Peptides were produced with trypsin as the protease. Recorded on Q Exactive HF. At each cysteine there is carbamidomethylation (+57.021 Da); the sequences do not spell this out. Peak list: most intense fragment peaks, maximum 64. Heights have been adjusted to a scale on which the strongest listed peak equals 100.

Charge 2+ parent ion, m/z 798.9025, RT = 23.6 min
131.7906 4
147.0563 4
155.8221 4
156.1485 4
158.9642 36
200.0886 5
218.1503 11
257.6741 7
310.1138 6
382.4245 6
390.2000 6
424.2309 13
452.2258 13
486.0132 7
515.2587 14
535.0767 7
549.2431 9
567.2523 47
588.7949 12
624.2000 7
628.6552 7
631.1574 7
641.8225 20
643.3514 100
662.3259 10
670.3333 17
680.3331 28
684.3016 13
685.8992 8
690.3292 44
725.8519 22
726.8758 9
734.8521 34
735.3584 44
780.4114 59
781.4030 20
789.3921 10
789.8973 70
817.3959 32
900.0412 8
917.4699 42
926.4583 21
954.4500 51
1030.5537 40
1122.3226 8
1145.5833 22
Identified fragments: 218.1503: y2 +AK | 390.2000: y4 +GD | 643.3514: y6 +PR | 780.4114: y7 +H | 917.4699: y8 +H | 1030.5537: y9 +I | 1145.5833: y10 +D | 641.8225: y11^2 +H | 670.3333: y12^2 +G | 726.8758: y13^2 +L | 452.2258: b5 | 567.2523: b6 +D | 680.3331: b7 +I | 817.3959: b8 +H | 954.4500: b9 +H | 690.3292: b13^2 | 725.8519: b14^2 +A | 549.2431: b6-18 | 662.3259: b7-18 | 424.2309: a5 | 926.4583: a9 | 789.8973: precursor-18^2 | 310.1138: int GHD
Candidate peptides: {"GSLGHDIHHPRGDAK": "firm"}
Modified residues: none; Elemental formula: C67H105N25O21; Theoretical neutral mass: 1595.7917 Da; Mass error: -0.8 ppm; Cleavages seen: 11 of 14; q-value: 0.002; Precursor neutral mass: 1595.790 Da; Specificity: one end was not made by the enzyme; Residues the ladder does not order: G1-S2, P10-R11, G12-D13